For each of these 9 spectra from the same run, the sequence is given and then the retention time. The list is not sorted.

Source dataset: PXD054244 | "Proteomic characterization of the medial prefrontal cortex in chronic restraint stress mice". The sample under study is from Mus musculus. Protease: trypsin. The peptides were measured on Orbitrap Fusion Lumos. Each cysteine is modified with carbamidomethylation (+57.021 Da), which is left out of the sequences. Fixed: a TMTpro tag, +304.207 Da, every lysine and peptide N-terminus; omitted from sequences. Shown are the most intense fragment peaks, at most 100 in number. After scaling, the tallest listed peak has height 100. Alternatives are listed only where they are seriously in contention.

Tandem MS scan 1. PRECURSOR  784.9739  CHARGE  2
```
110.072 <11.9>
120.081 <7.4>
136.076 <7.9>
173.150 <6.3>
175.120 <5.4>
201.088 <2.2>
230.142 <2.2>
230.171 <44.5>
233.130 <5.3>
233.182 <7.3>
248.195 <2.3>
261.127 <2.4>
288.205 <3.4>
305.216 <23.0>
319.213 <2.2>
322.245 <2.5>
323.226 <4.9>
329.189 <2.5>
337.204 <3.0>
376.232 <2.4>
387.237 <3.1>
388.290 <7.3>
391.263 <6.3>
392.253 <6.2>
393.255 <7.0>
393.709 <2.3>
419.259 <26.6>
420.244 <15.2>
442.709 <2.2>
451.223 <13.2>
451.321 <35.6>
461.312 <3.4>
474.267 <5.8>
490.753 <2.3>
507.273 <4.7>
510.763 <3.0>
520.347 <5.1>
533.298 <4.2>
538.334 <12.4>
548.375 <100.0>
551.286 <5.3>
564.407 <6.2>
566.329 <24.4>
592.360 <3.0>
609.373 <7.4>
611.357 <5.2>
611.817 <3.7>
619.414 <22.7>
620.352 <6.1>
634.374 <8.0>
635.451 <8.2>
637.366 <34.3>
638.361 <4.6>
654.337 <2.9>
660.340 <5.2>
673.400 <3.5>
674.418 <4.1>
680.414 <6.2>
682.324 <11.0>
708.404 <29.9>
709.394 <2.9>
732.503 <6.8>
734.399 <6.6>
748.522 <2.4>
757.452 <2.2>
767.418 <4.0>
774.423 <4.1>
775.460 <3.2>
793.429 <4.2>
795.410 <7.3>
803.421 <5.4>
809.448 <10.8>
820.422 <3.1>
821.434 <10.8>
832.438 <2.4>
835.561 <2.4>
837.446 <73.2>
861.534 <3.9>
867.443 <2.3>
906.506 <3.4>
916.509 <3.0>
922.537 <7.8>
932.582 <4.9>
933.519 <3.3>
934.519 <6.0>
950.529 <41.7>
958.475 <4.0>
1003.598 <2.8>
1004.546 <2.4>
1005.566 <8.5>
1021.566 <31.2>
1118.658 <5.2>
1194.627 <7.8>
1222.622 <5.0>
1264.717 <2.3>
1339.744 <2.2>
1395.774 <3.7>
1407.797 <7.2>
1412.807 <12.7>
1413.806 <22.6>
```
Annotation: 451.321: y1; 548.375: y2; 619.414: y3; 732.503: y4; 861.534: y5; 932.582: y6; 419.259: b1; 566.329: b2; 637.366: b3; 708.404: b4; 837.446: b5; 950.529: b6; 1021.566: b7; 820.422: b5-NH3; 1004.546: b7-NH3; 391.263: a1; 538.334: a2; 609.373: a3; 809.448: a5; 922.537: a6; 201.088: AE internal; 120.081: imm F; 305.216: tag ion
Ranked matches: {"NFAAELAPK": "secure"}
RT: 39.6 min

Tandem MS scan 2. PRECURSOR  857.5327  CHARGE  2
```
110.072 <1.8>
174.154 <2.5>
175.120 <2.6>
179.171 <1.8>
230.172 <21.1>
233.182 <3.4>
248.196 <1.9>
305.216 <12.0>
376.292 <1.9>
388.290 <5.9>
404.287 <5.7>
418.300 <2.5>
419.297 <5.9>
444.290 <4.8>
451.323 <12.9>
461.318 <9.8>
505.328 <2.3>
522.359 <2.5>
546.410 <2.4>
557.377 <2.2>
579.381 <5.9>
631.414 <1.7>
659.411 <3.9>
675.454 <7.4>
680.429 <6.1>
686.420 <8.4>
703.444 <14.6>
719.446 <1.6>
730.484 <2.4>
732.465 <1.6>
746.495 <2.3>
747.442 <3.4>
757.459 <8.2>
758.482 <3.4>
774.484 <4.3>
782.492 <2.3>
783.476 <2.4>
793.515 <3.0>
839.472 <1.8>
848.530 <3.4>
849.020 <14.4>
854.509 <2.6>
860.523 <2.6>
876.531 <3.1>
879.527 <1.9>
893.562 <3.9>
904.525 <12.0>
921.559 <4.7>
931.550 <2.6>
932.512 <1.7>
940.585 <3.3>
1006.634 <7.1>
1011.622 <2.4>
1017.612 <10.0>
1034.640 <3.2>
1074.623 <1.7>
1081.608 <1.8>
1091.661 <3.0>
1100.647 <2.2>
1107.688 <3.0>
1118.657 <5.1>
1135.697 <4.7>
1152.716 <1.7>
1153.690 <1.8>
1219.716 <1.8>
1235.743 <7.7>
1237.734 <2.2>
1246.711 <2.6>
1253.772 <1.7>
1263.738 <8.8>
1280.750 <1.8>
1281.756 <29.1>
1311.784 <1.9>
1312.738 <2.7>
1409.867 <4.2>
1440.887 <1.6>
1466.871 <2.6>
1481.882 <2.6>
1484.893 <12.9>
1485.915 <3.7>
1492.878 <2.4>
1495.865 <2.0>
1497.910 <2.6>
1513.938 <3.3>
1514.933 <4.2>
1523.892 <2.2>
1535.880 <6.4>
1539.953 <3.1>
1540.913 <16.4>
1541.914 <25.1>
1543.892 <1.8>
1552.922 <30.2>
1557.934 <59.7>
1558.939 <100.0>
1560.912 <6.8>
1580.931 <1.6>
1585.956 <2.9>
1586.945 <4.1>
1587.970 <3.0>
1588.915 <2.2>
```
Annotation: 451.323: y1; 579.381: y2; 680.429: y3; 793.515: y4; 940.585: y5; 1011.622: y6; 461.318: b1; 703.444: b3; 774.484: b4; 921.559: b5; 1034.640: b6; 1135.697: b7; 1263.738: b8; 1235.743: y8-H2O; 557.377: b2-NH3; 686.420: b3-NH3; 757.459: b4-NH3; 904.525: b5-NH3; 1017.612: b6-NH3; 1118.657: b7-NH3; 1246.711: b8-NH3; 546.410: a2; 675.454: a3; 893.562: a5; 1107.688: a7; 848.530: parent-H2O^2; 849.020: parent-NH3^2; 305.216: tag ion
Ranked matches: {"RLEAFLTQK": "secure"}
RT: 39.9 min

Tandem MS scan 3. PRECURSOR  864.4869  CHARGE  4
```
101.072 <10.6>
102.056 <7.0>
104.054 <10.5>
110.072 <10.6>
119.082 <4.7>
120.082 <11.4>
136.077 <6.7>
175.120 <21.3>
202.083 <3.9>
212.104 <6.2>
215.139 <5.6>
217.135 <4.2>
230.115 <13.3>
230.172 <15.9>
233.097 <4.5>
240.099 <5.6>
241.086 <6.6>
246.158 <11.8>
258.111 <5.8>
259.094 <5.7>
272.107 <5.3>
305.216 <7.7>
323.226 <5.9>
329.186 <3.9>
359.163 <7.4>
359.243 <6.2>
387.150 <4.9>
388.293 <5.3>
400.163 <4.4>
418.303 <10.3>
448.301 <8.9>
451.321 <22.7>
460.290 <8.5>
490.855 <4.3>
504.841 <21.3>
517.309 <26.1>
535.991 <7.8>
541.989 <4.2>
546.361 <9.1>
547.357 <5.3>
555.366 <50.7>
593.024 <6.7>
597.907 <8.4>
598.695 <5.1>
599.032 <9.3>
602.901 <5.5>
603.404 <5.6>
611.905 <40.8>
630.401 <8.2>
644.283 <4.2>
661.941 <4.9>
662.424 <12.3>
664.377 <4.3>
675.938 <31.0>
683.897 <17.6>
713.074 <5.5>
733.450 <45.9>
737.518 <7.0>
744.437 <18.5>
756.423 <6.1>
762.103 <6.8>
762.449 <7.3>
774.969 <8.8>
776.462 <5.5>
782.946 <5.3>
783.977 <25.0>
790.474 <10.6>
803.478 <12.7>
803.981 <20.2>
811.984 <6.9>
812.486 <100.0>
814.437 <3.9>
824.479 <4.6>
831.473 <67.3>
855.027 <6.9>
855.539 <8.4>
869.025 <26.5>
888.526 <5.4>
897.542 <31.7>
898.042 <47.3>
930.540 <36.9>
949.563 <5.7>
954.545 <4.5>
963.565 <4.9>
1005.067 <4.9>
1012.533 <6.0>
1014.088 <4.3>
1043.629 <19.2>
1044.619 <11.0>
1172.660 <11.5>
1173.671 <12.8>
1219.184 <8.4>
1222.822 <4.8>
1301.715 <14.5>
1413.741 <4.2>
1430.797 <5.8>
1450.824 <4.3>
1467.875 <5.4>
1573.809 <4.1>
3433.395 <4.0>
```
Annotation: 175.120: y1; 246.158: y2; 359.243: y3; 460.290: y4; 517.309: y5; 630.401: y6; 744.437: y7; 831.473: y8; 930.540: y9; 1043.629: y10; 1172.660: y11; 1301.715: y12; 737.518: b1; 448.301: b3^2; 504.841: b4^2; 555.366: b5^2; 1222.822: b6; 611.905: b6^2; 675.938: b7^2; 733.450: b8^2; 783.977: b9^2; 812.486: b10^2; 869.025: b11^2; 897.542: b12^2; 814.437: y8-NH3; 546.361: b5-H2O^2; 602.901: b6-H2O^2; 603.404: b6-NH3^2; 774.969: b9-H2O^2; 803.478: b10-H2O^2; 803.981: b10-NH3^2; 888.526: b12-H2O^2; 954.545: b13-NH3^2; 1005.067: b14-NH3^2; 202.083: SN internal; 212.104: TQ-H2O internal; 215.139: TI internal; 230.115: TQ internal; 233.097: MT internal; 240.099: QE-H2O internal; 258.111: QE internal; 259.094: EE internal; 329.186: TGIG internal; 101.072: imm Q; 102.056: imm E; 104.054: imm M; 305.216: tag ion; 898.042: b12^2 isotope; 1173.671: y11 isotope
Ranked matches: {"KGTITIQDTGIGMTQEELVSNLGTIAR": "secure"}
RT: 52.5 min

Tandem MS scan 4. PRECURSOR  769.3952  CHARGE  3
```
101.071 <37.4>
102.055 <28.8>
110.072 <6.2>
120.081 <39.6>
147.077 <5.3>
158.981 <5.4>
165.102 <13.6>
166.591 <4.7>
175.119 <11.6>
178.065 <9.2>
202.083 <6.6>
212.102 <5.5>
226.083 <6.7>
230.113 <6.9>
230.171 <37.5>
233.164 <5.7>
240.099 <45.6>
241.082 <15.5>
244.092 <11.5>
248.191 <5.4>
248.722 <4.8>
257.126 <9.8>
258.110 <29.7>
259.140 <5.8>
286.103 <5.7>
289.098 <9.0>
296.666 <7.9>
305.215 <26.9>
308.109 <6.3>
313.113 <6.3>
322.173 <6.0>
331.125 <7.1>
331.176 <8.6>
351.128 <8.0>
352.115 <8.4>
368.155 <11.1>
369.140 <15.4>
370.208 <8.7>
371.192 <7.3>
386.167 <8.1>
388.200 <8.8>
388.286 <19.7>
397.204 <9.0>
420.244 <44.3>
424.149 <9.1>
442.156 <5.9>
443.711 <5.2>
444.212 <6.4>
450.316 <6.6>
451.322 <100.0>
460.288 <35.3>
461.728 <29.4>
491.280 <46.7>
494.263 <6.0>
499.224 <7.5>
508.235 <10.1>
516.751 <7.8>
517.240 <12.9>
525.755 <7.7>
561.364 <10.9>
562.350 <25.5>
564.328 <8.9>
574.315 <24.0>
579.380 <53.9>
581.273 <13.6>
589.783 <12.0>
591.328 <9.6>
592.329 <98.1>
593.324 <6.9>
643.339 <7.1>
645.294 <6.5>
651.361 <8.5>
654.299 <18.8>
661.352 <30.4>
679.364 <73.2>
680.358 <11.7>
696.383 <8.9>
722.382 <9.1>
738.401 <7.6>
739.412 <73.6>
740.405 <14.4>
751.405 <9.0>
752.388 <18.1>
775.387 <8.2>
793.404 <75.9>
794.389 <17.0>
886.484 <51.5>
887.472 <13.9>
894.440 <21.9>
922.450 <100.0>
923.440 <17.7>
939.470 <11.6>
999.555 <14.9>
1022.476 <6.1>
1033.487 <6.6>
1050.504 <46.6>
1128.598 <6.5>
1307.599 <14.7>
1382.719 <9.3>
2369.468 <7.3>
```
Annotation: 451.322: y1; 579.380: y2; 739.412: y3; 370.208: y3^2; 886.484: y4; 999.555: y5; 1128.598: y6; 420.244: b1; 491.280: b2; 592.329: b3; 679.364: b4; 793.404: b5; 922.450: b6; 1050.504: b7; 1307.599: b9; 562.350: y2-NH3; 722.382: y3-NH3; 574.315: b3-H2O; 661.352: b4-H2O; 775.387: b5-H2O; 1033.487: b7-NH3; 564.328: a3; 651.361: a4; 202.083: SN internal; 226.083: NE-H2O internal; 230.113: EQ-CO internal; 240.099: EQ-H2O internal; 244.092: NE internal; 257.126: QQ internal; 258.110: EQ internal; 289.098: CQ internal; 308.109: FC internal; 331.125: SNE internal; 368.155: EQQ-H2O internal; 371.192: QEL internal; 386.167: EQQ internal; 101.071: imm Q; 102.055: imm E; 120.081: imm F; 305.215: tag ion
Ranked matches: {"DATSNEQQELFCQK": "secure"}
RT: 35.1 min

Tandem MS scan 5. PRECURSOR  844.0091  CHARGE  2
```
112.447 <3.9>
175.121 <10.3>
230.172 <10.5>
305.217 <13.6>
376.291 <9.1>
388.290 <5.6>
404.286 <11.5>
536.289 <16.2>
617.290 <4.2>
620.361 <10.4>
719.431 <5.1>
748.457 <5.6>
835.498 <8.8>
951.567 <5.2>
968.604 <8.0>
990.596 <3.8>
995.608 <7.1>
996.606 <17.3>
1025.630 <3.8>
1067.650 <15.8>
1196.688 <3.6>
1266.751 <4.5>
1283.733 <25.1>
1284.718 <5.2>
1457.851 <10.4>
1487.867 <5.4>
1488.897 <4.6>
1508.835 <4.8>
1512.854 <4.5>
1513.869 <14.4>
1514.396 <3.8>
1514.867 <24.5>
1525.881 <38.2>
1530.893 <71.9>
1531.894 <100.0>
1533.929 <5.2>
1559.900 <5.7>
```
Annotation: 175.121: y1; 536.289: y4; 968.604: y5; 1067.650: y6; 1196.688: y7; 1283.733: y8; 404.286: b1; 620.361: b3; 719.431: b4; 951.567: y5-NH3; 376.291: a1; 835.498: parent-NH3^2; 748.457: SEVK internal; 305.217: tag ion
Ranked matches: {"VSEVKPTYR": "secure"}
RT: 25.8 min

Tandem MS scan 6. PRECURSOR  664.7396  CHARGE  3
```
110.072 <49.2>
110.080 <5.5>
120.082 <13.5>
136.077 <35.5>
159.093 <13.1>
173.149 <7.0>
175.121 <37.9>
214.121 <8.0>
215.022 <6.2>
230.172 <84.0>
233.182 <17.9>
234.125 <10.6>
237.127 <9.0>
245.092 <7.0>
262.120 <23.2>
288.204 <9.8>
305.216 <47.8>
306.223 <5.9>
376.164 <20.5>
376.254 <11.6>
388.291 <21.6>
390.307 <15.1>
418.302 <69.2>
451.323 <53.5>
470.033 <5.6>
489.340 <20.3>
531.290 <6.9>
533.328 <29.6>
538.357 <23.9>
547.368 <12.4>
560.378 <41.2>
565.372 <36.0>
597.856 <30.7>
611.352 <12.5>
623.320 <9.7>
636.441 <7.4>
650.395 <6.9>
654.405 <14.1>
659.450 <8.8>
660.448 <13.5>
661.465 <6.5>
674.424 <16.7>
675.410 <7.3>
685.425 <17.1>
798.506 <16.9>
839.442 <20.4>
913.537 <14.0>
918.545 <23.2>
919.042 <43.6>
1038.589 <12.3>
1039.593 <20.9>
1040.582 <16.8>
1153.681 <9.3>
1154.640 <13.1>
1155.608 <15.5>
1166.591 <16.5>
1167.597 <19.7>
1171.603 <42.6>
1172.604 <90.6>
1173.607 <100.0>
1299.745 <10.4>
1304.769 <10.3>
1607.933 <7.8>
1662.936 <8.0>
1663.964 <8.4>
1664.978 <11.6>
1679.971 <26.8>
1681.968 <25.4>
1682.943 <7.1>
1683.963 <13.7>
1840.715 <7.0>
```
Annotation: 451.323: y1; 538.357: y2; 685.425: y3; 798.506: y4; 913.537: y5; 418.302: b1; 533.328: b2; 597.856: b5^2; 654.405: b6^2; 390.307: a1; 120.082: imm F; 305.216: tag ion
Ranked matches: {"LDNKDLFSK": "secure"}
RT: 38.8 min

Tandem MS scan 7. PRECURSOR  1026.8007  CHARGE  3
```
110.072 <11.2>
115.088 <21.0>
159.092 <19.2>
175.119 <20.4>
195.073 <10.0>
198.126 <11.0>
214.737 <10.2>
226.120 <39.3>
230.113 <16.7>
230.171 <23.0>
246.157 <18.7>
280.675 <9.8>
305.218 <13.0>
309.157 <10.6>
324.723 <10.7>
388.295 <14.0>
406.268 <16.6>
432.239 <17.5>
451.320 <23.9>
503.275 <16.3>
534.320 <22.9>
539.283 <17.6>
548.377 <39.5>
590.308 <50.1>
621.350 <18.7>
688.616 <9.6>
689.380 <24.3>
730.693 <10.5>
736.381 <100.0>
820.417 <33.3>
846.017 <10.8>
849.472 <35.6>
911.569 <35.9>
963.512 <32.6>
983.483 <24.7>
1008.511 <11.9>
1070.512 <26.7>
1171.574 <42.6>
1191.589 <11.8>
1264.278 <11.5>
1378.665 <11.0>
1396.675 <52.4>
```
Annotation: 175.119: y1; 246.157: y2; 432.239: y3; 503.275: y4; 590.308: y5; 689.380: y6; 820.417: y7; 983.483: y8; 1070.512: y9; 1171.574: y10; 1396.675: y12; 406.268: b1; 534.320: b2; 621.350: b3; 736.381: b4; 849.472: b5; 963.512: b6; 1378.665: y12-H2O; 1191.589: b8-NH3; 198.126: PQ-CO internal; 226.120: PQ internal; 230.113: QT internal; 159.092: imm W; 305.218: tag ion
Ranked matches: {"TQSDLNNMEDDDPQTSYMVSAWAR": "secure"}
RT: 47.5 min

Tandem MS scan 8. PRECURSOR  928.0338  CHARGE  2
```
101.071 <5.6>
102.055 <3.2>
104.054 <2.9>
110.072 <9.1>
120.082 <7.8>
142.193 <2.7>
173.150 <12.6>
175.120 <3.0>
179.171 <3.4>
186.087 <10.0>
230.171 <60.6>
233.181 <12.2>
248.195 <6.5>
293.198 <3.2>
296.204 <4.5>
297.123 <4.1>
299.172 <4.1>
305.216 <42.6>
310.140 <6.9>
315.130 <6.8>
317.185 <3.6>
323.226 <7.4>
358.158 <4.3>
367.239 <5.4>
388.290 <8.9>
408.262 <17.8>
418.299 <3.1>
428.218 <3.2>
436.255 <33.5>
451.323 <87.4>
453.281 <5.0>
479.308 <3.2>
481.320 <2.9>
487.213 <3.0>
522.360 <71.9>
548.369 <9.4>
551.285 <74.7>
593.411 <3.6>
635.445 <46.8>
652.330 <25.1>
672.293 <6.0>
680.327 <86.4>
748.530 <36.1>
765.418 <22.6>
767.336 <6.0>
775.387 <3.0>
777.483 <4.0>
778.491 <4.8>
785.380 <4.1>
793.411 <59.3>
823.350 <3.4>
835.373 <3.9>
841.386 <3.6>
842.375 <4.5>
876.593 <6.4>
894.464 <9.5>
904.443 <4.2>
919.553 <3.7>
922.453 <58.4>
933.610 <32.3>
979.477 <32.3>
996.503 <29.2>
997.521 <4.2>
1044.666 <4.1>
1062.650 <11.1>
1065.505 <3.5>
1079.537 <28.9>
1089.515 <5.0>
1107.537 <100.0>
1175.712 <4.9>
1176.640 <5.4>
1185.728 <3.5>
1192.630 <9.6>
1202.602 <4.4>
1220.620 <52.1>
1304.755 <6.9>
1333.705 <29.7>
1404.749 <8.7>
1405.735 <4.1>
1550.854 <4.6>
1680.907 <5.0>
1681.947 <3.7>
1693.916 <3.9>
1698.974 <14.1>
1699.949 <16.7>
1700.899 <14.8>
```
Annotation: 451.323: y1; 522.360: y2; 635.445: y3; 748.530: y4; 876.593: y5; 933.610: y6; 1062.650: y7; 436.255: b1; 551.285: b2; 680.327: b3; 793.411: b4; 922.453: b5; 979.477: b6; 1107.537: b7; 1220.620: b8; 1333.705: b9; 1404.749: b10; 904.443: b5-H2O; 1202.602: b8-H2O; 408.262: a1; 652.330: a3; 765.418: a4; 894.464: a5; 1079.537: a7; 1192.630: a8; 186.087: GQ internal; 297.123: EGQ-H2O internal; 299.172: GQL internal; 315.130: EGQ internal; 428.218: LEGQ internal; 101.071: imm Q; 102.055: imm E; 104.054: imm M; 305.216: tag ion
Ranked matches: {"MDELEGQLLAK": "secure"}
RT: 48.5 min

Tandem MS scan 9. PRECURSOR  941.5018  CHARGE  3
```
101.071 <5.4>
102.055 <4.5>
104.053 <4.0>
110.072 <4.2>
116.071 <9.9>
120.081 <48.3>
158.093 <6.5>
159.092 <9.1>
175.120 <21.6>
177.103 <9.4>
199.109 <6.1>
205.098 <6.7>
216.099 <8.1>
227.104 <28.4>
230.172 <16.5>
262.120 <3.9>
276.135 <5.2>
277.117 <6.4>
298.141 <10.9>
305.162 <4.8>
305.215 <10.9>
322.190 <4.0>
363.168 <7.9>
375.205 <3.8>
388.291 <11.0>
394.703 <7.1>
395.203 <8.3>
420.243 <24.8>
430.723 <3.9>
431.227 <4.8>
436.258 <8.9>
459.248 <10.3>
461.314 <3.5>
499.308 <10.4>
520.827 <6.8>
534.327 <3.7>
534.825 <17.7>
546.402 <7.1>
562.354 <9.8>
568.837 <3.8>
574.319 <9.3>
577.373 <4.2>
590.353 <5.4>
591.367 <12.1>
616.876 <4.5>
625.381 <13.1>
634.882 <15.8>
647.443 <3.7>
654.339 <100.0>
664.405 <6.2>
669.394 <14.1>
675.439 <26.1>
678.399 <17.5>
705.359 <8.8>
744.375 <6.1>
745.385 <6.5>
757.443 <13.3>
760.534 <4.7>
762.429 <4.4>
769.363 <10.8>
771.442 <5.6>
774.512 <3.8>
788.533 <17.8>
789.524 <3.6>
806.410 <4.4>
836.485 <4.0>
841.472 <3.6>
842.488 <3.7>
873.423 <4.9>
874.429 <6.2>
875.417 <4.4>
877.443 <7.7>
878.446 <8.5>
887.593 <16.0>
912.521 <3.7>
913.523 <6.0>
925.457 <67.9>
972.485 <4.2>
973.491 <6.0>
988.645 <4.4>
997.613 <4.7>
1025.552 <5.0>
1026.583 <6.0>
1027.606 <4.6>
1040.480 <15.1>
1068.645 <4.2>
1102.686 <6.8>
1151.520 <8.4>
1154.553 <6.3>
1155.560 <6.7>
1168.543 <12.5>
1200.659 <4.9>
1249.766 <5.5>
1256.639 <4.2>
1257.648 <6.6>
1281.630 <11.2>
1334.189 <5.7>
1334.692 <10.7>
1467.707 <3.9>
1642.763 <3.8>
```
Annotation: 175.120: y1; 322.190: y2; 654.339: y5; 769.363: y6; 925.457: y8; 1040.480: y9; 1168.543: y10; 1281.630: y11; 1467.707: y12; 436.258: b1; 997.613: b3; 499.308: b3^2; 1068.645: b4; 534.825: b4^2; 591.367: b5^2; 634.882: b6^2; 678.399: b7^2; 771.442: b8^2; 158.093: y1-NH3; 305.162: y2-NH3; 1151.520: y10-NH3; 669.394: b7-H2O^2; 762.429: b8-H2O^2; 177.103: GF-CO internal; 205.098: GF internal; 276.135: FQ internal; 562.354: KE internal; 101.071: imm Q; 102.055: imm E; 104.053: imm M; 120.081: imm F; 159.092: imm W; 305.215: tag ion
Ranked matches: {"MKEALSSWLQDGVDGFQFR": "secure"}
RT: 58.3 min